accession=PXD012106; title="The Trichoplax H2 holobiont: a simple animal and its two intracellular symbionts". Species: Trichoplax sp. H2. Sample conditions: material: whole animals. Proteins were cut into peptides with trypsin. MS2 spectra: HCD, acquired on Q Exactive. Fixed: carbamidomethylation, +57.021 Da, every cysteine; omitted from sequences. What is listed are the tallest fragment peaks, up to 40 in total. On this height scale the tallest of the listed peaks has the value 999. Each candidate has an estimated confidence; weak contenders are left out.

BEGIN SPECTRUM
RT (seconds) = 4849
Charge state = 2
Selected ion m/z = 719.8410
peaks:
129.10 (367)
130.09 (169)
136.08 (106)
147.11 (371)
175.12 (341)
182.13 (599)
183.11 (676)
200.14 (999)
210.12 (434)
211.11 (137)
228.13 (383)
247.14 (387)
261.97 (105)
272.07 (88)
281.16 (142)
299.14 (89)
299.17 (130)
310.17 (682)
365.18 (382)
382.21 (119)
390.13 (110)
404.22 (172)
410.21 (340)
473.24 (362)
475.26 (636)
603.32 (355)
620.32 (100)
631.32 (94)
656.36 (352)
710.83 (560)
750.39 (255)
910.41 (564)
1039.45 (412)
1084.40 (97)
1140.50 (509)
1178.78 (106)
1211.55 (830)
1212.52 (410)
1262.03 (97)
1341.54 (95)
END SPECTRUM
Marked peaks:
y1: 175.12
a2: 200.14
b2-H2O: 210.12
b2-NH3: 211.11
b2: 228.13
b3-H2O: 281.16
b3: 299.17
b4-H2O: 382.21
y3: 404.22
y4: 475.26
y5: 603.32
p-H2O²⁺: 710.83
y6: 750.39
y7: 910.41
y8: 1039.45
y9: 1140.50
y10: 1211.55
Best hit: QVATECFQATQR, very high
Mods: only the fixed ones | Theoretical neutral mass: 1437.6671 Da | Mass error: +0.3 ppm | Neutral mass: 1437.667 Da | Residues whose order the peaks leave open: Q1-V2, T10-Q11